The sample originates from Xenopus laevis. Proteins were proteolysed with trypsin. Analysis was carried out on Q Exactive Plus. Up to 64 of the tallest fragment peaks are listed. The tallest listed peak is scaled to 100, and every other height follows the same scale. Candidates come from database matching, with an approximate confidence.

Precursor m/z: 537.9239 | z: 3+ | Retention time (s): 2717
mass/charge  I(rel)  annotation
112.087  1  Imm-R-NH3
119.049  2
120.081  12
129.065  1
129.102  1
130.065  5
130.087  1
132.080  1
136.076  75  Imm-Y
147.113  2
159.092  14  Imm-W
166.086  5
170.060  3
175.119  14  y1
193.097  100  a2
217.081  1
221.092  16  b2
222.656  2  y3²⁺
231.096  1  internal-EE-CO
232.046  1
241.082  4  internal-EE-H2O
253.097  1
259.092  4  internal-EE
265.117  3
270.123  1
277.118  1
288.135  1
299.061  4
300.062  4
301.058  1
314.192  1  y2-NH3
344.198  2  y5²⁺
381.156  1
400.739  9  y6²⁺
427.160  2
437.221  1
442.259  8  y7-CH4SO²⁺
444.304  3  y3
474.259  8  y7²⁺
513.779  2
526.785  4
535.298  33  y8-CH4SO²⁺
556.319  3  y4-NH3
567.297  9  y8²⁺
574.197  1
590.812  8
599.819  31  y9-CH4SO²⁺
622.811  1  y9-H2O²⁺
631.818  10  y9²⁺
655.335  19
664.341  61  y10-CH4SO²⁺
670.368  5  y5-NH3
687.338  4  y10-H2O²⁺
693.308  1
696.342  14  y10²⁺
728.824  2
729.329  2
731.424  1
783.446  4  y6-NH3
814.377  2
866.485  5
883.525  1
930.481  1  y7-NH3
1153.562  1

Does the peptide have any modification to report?
Yes, it carries oxidation on M6.

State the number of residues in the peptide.
12 amino acid residues.

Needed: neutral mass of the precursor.
Evaluating 3 × (m/z − 1.00728) gives 1610.750 Da.

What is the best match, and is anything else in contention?
GYEEWM[Oxidation]LNEIRR
Posterior probability: 99%

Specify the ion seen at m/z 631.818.
The peak at m/z 631.818 is assigned to y9²⁺, which represents the last 9 residues (EWMLNEIRR), charge 2+.

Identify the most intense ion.
You are looking at a2 at m/z 193.097, which corresponds to the first 2 residues (GY), charge 1+, minus CO.

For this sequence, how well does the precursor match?
Error -0.8 ppm vs. calculated m/z 537.9243.

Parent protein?
Uncharacterized protein LOC431885 isoform X1 (actn1.S, A0A8J0TMH9), residues 375 to 386 (shared; other genes: 3).